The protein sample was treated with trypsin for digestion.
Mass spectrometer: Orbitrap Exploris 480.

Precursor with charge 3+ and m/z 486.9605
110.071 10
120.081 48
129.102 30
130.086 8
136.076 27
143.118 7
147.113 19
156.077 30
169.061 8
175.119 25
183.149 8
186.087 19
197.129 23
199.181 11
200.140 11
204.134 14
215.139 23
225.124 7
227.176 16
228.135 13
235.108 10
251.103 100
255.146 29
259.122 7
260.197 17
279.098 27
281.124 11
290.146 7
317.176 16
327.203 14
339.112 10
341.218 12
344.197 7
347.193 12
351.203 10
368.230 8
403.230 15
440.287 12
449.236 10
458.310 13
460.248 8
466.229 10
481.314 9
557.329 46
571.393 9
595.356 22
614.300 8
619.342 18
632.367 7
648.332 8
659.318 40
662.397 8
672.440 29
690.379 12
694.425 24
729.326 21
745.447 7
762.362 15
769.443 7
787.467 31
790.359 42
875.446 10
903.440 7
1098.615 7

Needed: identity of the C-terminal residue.
Lysine (K).

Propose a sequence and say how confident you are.
1. AKPFVILAGISGTGK 99%

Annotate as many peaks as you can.
120.081 [imm. F], 129.102 [y1-H2O], 130.086 [y1-NH3], 147.113 [y1], 200.140 [b2], 204.134 [y2], 225.124 [y5++], 344.197 [y4-H2O], 449.236 [y5], 619.342 [y7], 690.379 [y8], 694.425 [y14++]

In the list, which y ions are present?
y1, y2, y5, y7, y8 and y14.

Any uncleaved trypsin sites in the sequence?
Missed sites: 0.